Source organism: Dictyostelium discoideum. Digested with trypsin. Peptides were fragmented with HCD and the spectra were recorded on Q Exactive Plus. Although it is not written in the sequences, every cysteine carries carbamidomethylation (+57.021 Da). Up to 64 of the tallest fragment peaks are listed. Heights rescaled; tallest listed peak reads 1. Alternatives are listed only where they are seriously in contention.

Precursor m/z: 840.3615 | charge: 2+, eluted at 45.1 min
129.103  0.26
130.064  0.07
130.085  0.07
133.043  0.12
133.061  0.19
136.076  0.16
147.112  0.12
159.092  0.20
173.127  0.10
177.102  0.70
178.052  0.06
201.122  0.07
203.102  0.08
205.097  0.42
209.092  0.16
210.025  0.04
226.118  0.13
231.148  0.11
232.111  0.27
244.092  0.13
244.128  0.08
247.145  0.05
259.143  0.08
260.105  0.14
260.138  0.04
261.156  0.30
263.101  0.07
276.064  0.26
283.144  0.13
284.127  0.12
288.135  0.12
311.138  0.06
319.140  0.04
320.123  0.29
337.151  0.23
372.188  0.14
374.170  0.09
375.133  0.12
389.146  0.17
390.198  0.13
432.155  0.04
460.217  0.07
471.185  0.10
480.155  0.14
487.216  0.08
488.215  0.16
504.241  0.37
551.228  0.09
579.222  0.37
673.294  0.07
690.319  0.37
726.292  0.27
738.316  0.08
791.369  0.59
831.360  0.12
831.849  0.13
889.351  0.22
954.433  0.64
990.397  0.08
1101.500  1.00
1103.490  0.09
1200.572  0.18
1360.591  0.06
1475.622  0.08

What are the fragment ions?
1101.500 is y_8, 177.102 is a_2, 954.433 is y_7, 791.369 is y_6, 205.097 is b_2, 579.222 is b_5, 690.319 is y_5, 504.241 is y_4, 261.156 is y_2, 320.123 is b_3, 726.292 is b_6, 232.111 is internal CV-CO, 129.103 is y_1-H2O, 276.064 is internal DC, 889.351 is b_7, 159.092 is imm(W), 1200.572 is y_9, 136.076 is imm(Y), 480.155 is b_4, 372.188 is y_3-H2O, 260.105 is internal CV, 244.092 is internal NE, 390.198 is y_3, 283.144 is internal FY-CO, 831.849 is p-NH3^2, 133.043 is imm(C(cam)), 375.133 is internal DCV, 288.135 is internal TW, 831.360 is p-H2O^2, 147.112 is y_1, 551.228 is a_5, 1475.622 is y_11, 990.397 is b_8, 738.316 is y_11^2, 487.216 is y_4-NH3, 244.128 is y_2-NH3, 130.085 is y_1-NH3, 673.294 is y_5-NH3, 263.101 is internal FD, 311.138 is internal FY, 1360.591 is y_10, 247.145 is internal VF, 260.138 is internal TW-CO

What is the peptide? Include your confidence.
- GFDCVFYTWNENK	0.99

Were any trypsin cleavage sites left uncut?
None were missed.

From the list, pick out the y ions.
y1, y2, y3, y4, y5, y6, y7, y8, y9, y10 and y11.

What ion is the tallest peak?
The ion y_8 accounts for m/z 1101.500: the last 8 residues (FYTWNENK), charge 1+.

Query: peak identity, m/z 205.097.
Assignment for m/z 205.097: b_2, i.e. the first 2 residues (GF), charge 1+.